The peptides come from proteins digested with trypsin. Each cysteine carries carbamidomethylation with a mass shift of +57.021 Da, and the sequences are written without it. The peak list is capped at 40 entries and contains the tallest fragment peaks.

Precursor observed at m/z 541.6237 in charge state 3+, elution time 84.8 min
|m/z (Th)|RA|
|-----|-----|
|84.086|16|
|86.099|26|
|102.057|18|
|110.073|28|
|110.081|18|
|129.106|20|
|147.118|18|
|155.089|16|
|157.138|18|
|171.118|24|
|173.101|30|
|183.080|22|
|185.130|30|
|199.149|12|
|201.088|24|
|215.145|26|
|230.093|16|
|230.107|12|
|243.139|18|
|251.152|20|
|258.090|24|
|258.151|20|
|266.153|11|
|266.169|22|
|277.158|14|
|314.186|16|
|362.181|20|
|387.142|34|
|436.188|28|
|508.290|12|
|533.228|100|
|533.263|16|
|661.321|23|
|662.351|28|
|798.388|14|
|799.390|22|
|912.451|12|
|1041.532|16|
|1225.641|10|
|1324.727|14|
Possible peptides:
- EAVVALELHKPCEK | very likely
Chemical formula: C71H119N19O22S
Theoretical neutral mass: 1621.8498 Da
Precursor error: -0.3 ppm
Backbone bonds with an ion: 6 of 13
Observed mass: 1621.849 Da
Residues whose order the peaks leave open: E1-A2, V4-L8, C12-K14
Labelled peaks:
immonium L/I 86.099
immonium H 110.073
b2-H2O+ 183.080
b2+ 201.088
y3+ 436.188
y4+ 533.228
y5+ 661.321
y11++ 662.351
y6+ 798.388